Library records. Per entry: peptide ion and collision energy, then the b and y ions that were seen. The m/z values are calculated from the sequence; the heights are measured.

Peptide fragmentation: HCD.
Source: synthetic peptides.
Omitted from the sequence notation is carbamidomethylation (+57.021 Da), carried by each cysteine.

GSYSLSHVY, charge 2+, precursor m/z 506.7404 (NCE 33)
705.357 = 999 <y6+>
505.241 = 470 <y4+>
182.081 = 390 <y1+>
618.325 = 370 <y5+>
418.208 = 340 <y3+>
145.061 = 230 <b2+>
868.420 = 200 <y7+>
281.150 = 130 <y2+>
395.156 = 70 <b4+>
434.714 = 60 <y7++>
308.124 = 50 <b3+>
831.400 = 40 <b8+>

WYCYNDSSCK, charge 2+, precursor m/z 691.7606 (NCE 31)
1033.371 = 999 <y8+>
873.341 = 490 <y7+>
1196.435 = 460 <y9+>
481.208 = 310 <y4+>
710.277 = 300 <y6+>
307.143 = 210 <y2+>
350.150 = 140 <b2+>
394.175 = 140 <y3+>
596.234 = 140 <y5+>
510.181 = 90 <b3+>
147.113 = 70 <y1+>
517.189 = 50 <y8++>
598.721 = 30 <y9++>

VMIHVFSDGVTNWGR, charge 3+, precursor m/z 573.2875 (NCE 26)
633.310 = 999 <y5+>
986.476 = 470 <b9+>
532.263 = 340 <y4+>
418.220 = 230 <y3+>
317.159 = 160 <y5++>
1085.545 = 120 <b10+>
232.140 = 100 <y2+>
580.328 = 100 <b5+>
481.259 = 80 <b4+>
493.742 = 70 <b9++>
789.400 = 70 <y7+>
929.455 = 70 <b8+>
727.396 = 60 <b6+>
231.116 = 50 <b2+>
593.800 = 50 <b11++>
175.119 = 40 <y1+>
732.379 = 40 <y6+>
687.831 = 30 <y12++>
814.428 = 30 <b7+>
266.635 = 20 <y4++>
744.373 = 20 <y13++>
809.893 = 20 <y14++>
991.459 = 20 <y9+>
465.231 = 10 <b8++>

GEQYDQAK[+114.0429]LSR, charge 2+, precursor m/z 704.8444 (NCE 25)
1094.559 = 999 <y8+>
931.496 = 929 <y7+>
315.130 = 569 <b3+>
688.410 = 519 <y5+>
611.812 = 490 <y9++>
375.235 = 450 <y3+>
816.469 = 420 <y6+>
617.373 = 400 <y4+>
262.151 = 380 <y2+>
1034.454 = 240 <b8+>
187.071 = 220 <b2+>
1147.538 = 210 <b9+>
478.193 = 190 <b4+>
676.334 = 180 <y10++>
175.119 = 140 <y1+>
1222.617 = 140 <y9+>
792.316 = 130 <b7+>
547.783 = 120 <y8++>
593.220 = 100 <b5+>
1234.570 = 100 <b10+>
721.279 = 70 <b6+>

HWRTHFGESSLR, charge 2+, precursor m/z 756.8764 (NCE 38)
175.119 = 999 <y1+>
1033.506 = 569 <y9+>
462.267 = 509 <y4+>
324.146 = 410 <b2+>
795.400 = 280 <y7+>
648.331 = 250 <y6+>
932.458 = 250 <y8+>
526.246 = 220 <b8++>
718.353 = 170 <b5+>
595.307 = 140 <y10++>
517.257 = 120 <y9++>
569.763 = 120 <b9++>
688.347 = 120 <y11++>
375.235 = 110 <y3+>
581.294 = 110 <b4+>
1051.486 = 100 <b8+>

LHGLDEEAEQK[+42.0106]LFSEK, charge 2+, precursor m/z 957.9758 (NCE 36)
251.150 = 999 <b2+>
308.172 = 529 <b3+>
510.256 = 360 <y4+>
363.187 = 340 <y3+>
623.340 = 200 <y5+>
147.113 = 180 <y1+>
1122.506 = 120 <b10+>
793.445 = 110 <y6+>
794.368 = 100 <b7+>
1292.612 = 100 <b11+>
276.155 = 90 <y2+>
865.405 = 90 <b8+>
1050.547 = 90 <y8+>
1121.584 = 90 <y9+>
1664.801 = 90 <y14+>
994.448 = 80 <b9+>
536.283 = 70 <b5+>
901.434 = 70 <y15++>
421.256 = 50 <b4+>
665.325 = 50 <b6+>
921.504 = 50 <y7+>
1494.696 = 30 <y12+>
646.810 = 20 <b11++>
1250.626 = 20 <y10+>
1552.764 = 10 <b13+>

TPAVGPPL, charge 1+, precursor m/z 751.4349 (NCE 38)
326.207 = 999 <y3+>
229.155 = 809 <y2+>
270.145 = 659 <b3+>
199.108 = 310 <b2+>
383.229 = 100 <y4+>
369.213 = 60 <b4+>
426.235 = 40 <b5+>
650.387 = 20 <y7+>
523.287 = 10 <b6+>

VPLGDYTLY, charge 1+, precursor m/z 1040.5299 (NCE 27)
859.456 = 999 <b8+>
941.461 = 869 <y8+>
746.372 = 859 <b7+>
645.324 = 849 <b6+>
482.261 = 639 <b5+>
197.128 = 230 <b2+>
367.234 = 150 <b4+>
310.213 = 130 <b3+>
295.165 = 100 <y2+>
844.409 = 70 <y7+>
731.325 = 60 <y6+>
396.213 = 50 <y3+>
559.276 = 50 <y4+>

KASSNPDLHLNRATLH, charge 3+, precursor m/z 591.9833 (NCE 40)
156.077 = 999 <y1+>
824.474 = 190 <y7+>
711.390 = 100 <y6+>
961.533 = 100 <y8+>
269.161 = 90 <y2+>
481.270 = 80 <y8++>
643.852 = 80 <y11++>
537.812 = 60 <y9++>
200.139 = 50 <b2+>
488.246 = 40 <b5+>
700.326 = 40 <b7+>
1074.617 = 40 <y9+>
287.171 = 20 <b3+>
356.198 = 20 <y6++>
370.208 = 20 <y3+>
412.741 = 20 <y7++>
597.347 = 20 <y5+>
744.389 = 20 <y13++>
787.905 = 20 <y14++>
813.410 = 20 <b8+>
823.424 = 20 <y15++>
374.203 = 10 <b4+>
441.246 = 10 <y4+>
595.325 = 10 <y10++>
700.873 = 10 <y12++>
753.395 = 10 <b14++>
1189.644 = 10 <y10+>